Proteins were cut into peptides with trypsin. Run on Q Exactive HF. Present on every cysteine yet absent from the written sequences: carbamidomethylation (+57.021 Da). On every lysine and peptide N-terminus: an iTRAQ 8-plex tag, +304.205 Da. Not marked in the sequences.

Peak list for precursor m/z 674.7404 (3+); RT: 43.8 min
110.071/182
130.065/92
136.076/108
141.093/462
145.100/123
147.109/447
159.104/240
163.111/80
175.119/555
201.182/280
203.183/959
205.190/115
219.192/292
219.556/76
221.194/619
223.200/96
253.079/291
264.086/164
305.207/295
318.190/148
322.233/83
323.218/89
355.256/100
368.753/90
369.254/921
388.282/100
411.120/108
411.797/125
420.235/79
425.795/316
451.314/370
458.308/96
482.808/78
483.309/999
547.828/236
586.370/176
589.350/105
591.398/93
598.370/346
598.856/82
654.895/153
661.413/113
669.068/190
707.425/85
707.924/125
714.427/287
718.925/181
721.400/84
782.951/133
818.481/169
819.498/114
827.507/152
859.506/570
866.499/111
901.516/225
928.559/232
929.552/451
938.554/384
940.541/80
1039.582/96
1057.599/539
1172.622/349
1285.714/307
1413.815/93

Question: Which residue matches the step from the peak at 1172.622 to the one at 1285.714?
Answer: The gap equals 113.092 and corresponds to leucine or isoleucine (L/I), which has a residue mass of 113.084.

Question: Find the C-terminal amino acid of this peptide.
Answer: Arginine, written R.

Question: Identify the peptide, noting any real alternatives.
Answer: KIDETLQQALVR (99%)

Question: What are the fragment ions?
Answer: [(175.119, "y1"), (458.308, "y4"), (586.370, "y5"), (714.427, "y6"), (827.507, "y7"), (928.559, "y8"), (1057.599, "y9"), (1172.622, "y10"), (1285.714, "y11"), (369.254, "b1²⁺"), (425.795, "b2²⁺"), (483.309, "b3²⁺"), (547.828, "b4²⁺"), (598.370, "b5²⁺"), (654.895, "b6²⁺"), (718.925, "b7²⁺"), (782.951, "b8²⁺"), (818.481, "b9²⁺"), (1039.582, "y9-H2O"), (589.350, "b5-H2O²⁺"), (866.499, "b10-NH3²⁺"), (669.068, "prec-NH3³⁺")]

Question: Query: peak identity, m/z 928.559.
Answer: m/z 928.559, ion y8, the last 8 residues (TLQQALVR), charge 1+.

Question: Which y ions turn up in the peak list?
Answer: y1, y4, y5, y6, y7, y8, y9, y10 and y11.

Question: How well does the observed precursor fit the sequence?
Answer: Error in ppm: -5.0 (calculated m/z 674.7438).

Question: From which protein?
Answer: Putative serine proteinase inhibitor (C7M84_019181, A0A3R7SIW3), residues 317 to 328.